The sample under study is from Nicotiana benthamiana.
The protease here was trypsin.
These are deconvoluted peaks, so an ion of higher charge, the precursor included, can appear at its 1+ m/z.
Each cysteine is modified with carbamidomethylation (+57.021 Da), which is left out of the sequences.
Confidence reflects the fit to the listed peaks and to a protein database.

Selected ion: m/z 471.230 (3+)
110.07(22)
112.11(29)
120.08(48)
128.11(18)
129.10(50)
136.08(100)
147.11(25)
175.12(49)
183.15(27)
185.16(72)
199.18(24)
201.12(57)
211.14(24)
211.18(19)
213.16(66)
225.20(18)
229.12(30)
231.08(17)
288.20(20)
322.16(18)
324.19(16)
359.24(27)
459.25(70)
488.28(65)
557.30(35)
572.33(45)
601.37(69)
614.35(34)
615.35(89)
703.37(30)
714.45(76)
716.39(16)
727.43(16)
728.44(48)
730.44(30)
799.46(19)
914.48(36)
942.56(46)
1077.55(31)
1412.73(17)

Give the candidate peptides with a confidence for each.
1. NGYYDNLIFHR [near certain]

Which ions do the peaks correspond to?
H immonium: 110.07
F immonium: 120.08
Y immonium: 136.08
y1: 175.12
y3: 459.25
y4: 572.33
y6: 799.46
y7: 914.48
y8: 1077.55

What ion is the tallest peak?
Ion Y immonium is the peak at m/z 136.08: the immonium ion of tyrosine.

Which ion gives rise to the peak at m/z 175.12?
The ion y1 gives the peak at m/z 175.12; it corresponds to the last residue (R), charge 1+.

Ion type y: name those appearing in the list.
y1, y3, y4, y6, y7 and y8.